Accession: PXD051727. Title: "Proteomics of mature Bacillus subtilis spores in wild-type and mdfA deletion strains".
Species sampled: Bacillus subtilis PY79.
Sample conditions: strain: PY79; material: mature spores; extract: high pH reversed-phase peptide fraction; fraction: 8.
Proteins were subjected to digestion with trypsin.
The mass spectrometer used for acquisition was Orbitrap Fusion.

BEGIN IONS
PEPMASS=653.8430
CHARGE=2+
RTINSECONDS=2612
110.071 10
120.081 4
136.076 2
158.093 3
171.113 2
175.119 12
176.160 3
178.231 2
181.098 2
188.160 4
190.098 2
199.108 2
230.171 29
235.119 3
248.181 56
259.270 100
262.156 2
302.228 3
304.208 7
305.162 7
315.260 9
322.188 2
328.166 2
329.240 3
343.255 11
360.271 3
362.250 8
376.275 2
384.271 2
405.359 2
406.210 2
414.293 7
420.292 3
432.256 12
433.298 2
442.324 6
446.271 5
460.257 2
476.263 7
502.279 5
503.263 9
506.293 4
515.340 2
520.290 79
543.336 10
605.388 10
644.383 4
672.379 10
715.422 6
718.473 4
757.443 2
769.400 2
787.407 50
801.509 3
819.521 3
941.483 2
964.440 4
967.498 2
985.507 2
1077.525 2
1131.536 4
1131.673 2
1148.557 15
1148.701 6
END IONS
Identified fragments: 120.081 Imm-F | 158.093 y1-17 | 175.119 y1 | 230.171 tag ion | 305.162 y2-17 | 315.260 a1 | 322.188 y2 | 343.255 b1 | 406.210 y3-17 | 414.293 b2 | 502.279 y4-18 | 503.263 y4-17 | 515.340 a3 | 520.290 y4 | 543.336 b3 | 644.383 a4 | 672.379 b4 | 769.400 b5-18 | 787.407 b5 | 964.440 y8 | 967.498 b7-18 | 985.507 b7
Best candidate: (+229.16)-LAEEDPTFR (prob. 99%)
Chemical formula: C55[13C]4H92N13[15N]O19
Theoretical neutral mass: 1305.6768 Da
Error: -4.1 ppm
Share of listed intensity explained: 45%
Backbone bonds with an ion: 7 of 8
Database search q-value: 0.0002
Protein match: Elongation factor G (fusA, P80868)
Position in protein: 429-437
Organism: Bacillus subtilis
Residues whose order the peaks leave open: P6-T7